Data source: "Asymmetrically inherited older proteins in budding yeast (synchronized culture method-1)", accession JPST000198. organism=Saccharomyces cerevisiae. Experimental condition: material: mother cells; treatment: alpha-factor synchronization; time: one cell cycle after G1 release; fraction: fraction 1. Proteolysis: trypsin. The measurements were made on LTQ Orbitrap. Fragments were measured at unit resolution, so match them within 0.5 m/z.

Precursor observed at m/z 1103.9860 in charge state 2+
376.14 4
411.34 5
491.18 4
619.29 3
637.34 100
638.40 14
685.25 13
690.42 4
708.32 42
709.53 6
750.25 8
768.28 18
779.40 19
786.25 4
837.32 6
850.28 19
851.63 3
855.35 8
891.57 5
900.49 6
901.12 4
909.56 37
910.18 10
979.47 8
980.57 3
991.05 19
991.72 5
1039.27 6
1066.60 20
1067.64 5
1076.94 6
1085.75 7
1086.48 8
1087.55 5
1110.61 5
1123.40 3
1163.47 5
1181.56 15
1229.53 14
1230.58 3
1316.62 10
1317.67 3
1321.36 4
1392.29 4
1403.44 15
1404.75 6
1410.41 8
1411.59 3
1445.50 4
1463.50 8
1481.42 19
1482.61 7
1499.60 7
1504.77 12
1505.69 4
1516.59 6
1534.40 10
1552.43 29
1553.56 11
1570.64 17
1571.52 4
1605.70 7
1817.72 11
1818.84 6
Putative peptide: EPYPDTTSSYSEAAAPEYTK
ID confidence: confident, 99%
Formula: C97H139N21O38; Error: -0.7 ppm; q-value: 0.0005; Order not shown by the fragments: E1-P2, P4-D5, P16-E17, Y18-K20
Ions assigned: 637.34 [y5] | 708.32 [y6] | 909.56 [y17++] | 1066.60 [y10] | 779.40 [y7] | 850.28 [y8] | 991.05 [y18++] | 1570.64 [b15] | 1403.44 [y13] | 1229.53 [y11] | 638.40 [y5 isotope] | 685.25 [b6-H2O] | 1504.77 [y14] | 1817.72 [y17] | 1316.62 [y12] | 979.47 [y9] | 1605.70 [y15] | 1499.60 [b14] | 900.49 [y17-H2O++] | 1818.84 [y17 isotope] | 411.34 [y3] | 1067.64 [y10 isotope] | 690.42 [y6-H2O] | 1571.52 [b15 isotope] | 1505.69 [y14 isotope] | 786.25 [b7-H2O] | 1317.67 [y12 isotope] | 619.29 [y5-H2O] | 1123.40 [b10-H2O] | 1230.58 [y11 isotope] | 980.57 [y9 isotope]